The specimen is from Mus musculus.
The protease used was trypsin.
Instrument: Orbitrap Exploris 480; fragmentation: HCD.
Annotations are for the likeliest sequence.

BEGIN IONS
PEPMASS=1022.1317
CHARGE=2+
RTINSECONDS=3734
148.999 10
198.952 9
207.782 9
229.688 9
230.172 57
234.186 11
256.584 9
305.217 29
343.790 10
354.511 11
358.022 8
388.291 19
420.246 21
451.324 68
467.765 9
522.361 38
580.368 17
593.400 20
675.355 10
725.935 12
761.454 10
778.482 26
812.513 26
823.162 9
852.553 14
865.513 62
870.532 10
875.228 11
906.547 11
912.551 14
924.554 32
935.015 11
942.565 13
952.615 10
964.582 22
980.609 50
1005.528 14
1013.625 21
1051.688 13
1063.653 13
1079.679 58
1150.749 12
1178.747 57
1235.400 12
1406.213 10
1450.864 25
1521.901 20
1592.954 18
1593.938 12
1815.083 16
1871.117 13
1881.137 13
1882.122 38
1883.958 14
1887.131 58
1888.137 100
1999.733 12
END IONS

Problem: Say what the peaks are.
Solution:
- y1 +K(+304.21), 451.32
- y2 +A, 522.36
- y3 +A, 593.40
- y5 +GQ, 778.48
- y6 +S, 865.51
- y7 +V, 964.58
- y8 +V, 1063.65
- y10(2+) +K(+304.21)Q, 812.51
- b1 +(+304.21)-D, 420.25
- b2 +K(+304.21), 852.55
- b3 +Q, 980.61
- b4 +V, 1079.68
- b5 +V, 1178.75
- b8 +SGQ, 1450.86
- b8(2+), 725.94
- b9 +A, 1521.90
- b9(2+), 761.45
- a3, 952.62
- a4, 1051.69
- a5, 1150.75
- precursor-NH3(2+), 1013.63
- intact tag, 305.22

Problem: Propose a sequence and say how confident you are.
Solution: (+304.21)-DK(+304.21)QVVSGQAAK(+304.21) (confidence 0.99)